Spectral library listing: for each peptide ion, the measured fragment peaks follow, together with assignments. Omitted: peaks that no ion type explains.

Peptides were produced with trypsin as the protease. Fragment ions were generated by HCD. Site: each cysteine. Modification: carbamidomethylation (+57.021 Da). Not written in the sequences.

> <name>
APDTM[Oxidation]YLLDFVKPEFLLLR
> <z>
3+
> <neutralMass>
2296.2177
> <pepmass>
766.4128
mass/charge | Abund | annotation
102.055 | 3 | imm E
120.081 | 27 | imm F
136.076 | 5 | imm Y
141.102 | 12 | a2
169.097 | 7 | b2
175.119 | 6 | y1
199.181 | 5 | internal-LL-CO
213.088 | 14 | internal-PD
227.176 | 4 | internal-LL
284.125 | 5 | b3
661.438 | 14 | y5
790.480 | 5 | y6
887.535 | 100 | y7
1015.628 | 21 | y8
1261.766 | 5 | y10
1489.879 | 5 | y12
1490.887 | 7 | y12 13C
ID confidence: 99%

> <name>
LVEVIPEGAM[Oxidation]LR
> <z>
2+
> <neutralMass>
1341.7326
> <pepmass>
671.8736
mass/charge | Abund | annotation
175.119 | 29 | y1
185.165 | 46 | a2
201.123 | 13 | internal-VE-CO
213.160 | 51 | b2
229.119 | 19 | internal-VE
271.177 | 6 | y2-NH3
288.203 | 4 | y2
328.187 | 11 | internal-VEV
342.203 | 78 | b3
395.200 | 7 | y7(2+)
413.276 | 12 | a4
441.271 | 30 | b4
499.299 | 8 | y5-CH4SO
563.297 | 9 | y5
692.341 | 3 | y6
725.394 | 100 | y7-CH4SO
789.392 | 91 | y7
838.479 | 20 | y8-CH4SO
902.476 | 15 | y8
937.546 | 10 | y9-CH4SO
1001.546 | 6 | y9
1066.590 | 11 | y10-CH4SO
1130.592 | 7 | y10
ID confidence: 99%

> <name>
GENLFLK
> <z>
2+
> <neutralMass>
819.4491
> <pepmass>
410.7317
mass/charge | Abund | annotation
120.081 | 100 | imm F
129.103 | 48 | y1-H2O
130.087 | 38 | y1-NH3
147.113 | 65 | y1
159.077 | 91 | a2
187.072 | 38 | b2
260.197 | 53 | y2
407.265 | 37 | y3
634.392 | 35 | y5
ID confidence: 95%

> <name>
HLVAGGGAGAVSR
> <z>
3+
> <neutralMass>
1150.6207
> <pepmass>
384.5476
mass/charge | Abund | annotation
101.071 | 12 | internal-AG-CO
110.072 | 35 | imm H
129.066 | 15 | internal-AG
158.093 | 16 | y1-NH3
175.119 | 75 | y1
223.156 | 24 | a2
245.125 | 22 | y2-NH3
251.150 | 39 | b2
262.151 | 37 | y2
268.153 | 5 | b6(2+)
332.209 | 18 | b3-H2O
344.193 | 4 | y3-NH3
350.219 | 14 | b3
361.219 | 70 | y3
421.255 | 4 | b4
432.257 | 19 | y4
478.277 | 13 | b5
489.278 | 100 | y5
535.298 | 16 | b6
560.316 | 4 | y6
564.324 | 11 | a7
592.321 | 51 | b7
720.377 | 10 | b9
ID confidence: 99%